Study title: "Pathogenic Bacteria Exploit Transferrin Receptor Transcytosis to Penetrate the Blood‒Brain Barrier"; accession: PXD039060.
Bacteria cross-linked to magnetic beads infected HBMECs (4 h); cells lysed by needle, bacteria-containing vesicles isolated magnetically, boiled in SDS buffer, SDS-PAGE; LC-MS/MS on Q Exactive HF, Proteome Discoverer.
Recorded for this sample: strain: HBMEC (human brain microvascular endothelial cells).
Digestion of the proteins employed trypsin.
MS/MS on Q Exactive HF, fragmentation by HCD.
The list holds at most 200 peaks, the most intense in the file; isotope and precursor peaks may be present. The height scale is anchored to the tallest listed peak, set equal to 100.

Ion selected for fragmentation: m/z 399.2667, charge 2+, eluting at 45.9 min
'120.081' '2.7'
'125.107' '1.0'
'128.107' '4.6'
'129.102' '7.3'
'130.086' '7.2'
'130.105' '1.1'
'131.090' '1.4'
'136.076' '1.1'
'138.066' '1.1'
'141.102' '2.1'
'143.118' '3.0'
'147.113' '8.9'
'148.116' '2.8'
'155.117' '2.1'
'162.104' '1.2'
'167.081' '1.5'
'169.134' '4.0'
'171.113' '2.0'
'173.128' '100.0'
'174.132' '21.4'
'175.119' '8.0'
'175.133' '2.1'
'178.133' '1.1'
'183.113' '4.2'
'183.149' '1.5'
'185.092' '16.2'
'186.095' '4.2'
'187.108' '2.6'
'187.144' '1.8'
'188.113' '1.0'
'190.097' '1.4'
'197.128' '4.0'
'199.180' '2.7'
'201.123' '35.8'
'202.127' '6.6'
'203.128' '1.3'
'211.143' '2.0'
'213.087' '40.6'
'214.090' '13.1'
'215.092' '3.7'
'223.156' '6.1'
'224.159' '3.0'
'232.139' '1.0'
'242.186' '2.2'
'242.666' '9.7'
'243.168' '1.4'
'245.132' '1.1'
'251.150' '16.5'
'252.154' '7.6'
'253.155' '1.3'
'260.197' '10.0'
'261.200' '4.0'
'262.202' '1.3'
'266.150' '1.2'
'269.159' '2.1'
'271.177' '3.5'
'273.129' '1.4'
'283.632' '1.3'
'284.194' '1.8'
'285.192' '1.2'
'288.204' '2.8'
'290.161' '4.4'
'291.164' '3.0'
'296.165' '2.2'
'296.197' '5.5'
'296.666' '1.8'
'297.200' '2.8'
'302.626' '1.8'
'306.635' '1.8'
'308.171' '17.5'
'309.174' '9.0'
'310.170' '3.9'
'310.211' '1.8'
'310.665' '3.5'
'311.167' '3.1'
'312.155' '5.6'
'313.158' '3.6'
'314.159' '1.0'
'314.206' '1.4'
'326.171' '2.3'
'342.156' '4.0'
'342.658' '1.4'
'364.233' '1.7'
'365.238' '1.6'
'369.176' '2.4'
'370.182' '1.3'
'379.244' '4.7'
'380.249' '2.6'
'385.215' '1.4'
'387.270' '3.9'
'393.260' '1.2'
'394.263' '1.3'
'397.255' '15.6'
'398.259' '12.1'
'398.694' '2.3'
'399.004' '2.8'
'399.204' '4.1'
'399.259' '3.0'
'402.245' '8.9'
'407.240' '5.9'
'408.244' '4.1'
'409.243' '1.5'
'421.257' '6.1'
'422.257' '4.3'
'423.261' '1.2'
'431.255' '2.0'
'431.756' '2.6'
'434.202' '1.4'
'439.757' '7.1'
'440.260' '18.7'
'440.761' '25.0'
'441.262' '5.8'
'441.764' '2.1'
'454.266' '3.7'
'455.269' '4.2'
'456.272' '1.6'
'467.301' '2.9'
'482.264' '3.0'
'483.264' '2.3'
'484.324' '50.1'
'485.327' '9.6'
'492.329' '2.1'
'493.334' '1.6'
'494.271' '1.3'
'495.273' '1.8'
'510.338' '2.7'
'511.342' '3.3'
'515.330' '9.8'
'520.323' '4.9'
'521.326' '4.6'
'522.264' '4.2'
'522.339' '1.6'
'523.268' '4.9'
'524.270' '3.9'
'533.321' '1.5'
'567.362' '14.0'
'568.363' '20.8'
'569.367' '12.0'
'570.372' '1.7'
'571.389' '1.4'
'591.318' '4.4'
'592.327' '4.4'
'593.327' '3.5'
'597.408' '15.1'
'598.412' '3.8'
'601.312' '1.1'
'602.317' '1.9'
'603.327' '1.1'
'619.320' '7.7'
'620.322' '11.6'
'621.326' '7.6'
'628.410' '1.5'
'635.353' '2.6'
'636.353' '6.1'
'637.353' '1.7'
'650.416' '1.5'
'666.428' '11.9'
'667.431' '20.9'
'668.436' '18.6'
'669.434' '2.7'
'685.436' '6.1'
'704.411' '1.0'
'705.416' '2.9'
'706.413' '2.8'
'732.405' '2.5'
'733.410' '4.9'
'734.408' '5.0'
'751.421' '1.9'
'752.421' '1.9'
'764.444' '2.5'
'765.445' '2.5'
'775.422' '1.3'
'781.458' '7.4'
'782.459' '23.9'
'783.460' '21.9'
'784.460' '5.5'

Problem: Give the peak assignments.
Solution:
173.128	a2
484.324	y4
201.123	b2
174.132	a2 iso1
597.408	y5
242.666	y4^2+
485.327	y4 iso1
175.119	y1
202.127	b2 iso1
296.197	b3-H2O
183.113	b2-H2O
387.270	y3
598.412	y5 iso1
271.177	y2-NH3
467.301	y4-NH3
288.204	y2
175.133	a2 iso2
310.211	internal LPV
243.168	y4^2+ iso1
314.206	b3
203.128	b2 iso2

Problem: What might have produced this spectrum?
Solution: {"SLLPVLR": "90%", "SILPVLR": "5%"}
Leucine and isoleucine cannot be told apart here.

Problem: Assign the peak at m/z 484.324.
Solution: mz=484.324; ion=y4; description=the last 4 residues (PVLR), charge 1+